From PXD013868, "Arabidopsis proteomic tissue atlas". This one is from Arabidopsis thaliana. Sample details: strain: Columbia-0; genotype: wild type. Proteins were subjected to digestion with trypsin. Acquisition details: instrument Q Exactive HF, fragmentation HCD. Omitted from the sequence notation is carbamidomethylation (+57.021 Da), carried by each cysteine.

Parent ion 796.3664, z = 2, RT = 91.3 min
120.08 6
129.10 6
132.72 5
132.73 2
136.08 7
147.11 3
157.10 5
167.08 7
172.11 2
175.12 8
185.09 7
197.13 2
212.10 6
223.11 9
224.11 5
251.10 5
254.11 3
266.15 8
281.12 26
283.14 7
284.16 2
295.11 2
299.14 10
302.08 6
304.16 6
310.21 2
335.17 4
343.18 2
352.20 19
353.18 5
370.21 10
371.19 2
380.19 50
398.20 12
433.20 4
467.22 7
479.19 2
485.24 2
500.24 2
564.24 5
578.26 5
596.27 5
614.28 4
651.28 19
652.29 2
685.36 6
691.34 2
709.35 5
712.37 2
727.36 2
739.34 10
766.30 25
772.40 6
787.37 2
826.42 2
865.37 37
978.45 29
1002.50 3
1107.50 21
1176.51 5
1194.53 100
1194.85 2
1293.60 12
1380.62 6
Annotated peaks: 175.12 is y1 +R, 304.16 is y2 +E, 433.20 is y3 +E, 564.24 is y4 +M, 651.28 is y5 +S, 766.30 is y6 +D, 865.37 is y7 +V, 978.45 is y8 +I, 1107.50 is y9 +E, 1194.53 is y10 +S, 1293.60 is y11 +V, 1380.62 is y12 +S, 739.34 is y13(2+) +P, 212.10 is b3 +GGP, 299.14 is b4 +S, 398.20 is b5 +V, 485.24 is b6 +S, 614.28 is b7 +E, 727.36 is b8 +I, 826.42 is b9 +V, 1176.51 is y10-H2O, 281.12 is b4-H2O, 380.19 is b5-H2O, 467.22 is b6-H2O, 596.27 is b7-H2O, 709.35 is b8-H2O, 370.21 is a5, 787.37 is precursor-H2O(2+), 157.10 is internal PS-CO, 167.08 is internal PS-H2O, 185.09 is internal PS, 266.15 is internal PSV-H2O, 284.16 is internal PSV, 371.19 is internal PSVS, 500.24 is internal PSVSE
Call: GGPSVSEIVDSMEER, 99%
Theoretical neutral mass: 1590.7196 Da
Error: -0.8 ppm
Intensity explained: 78%
Bonds covered: 13 of 14
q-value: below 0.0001
Order taken from the database: none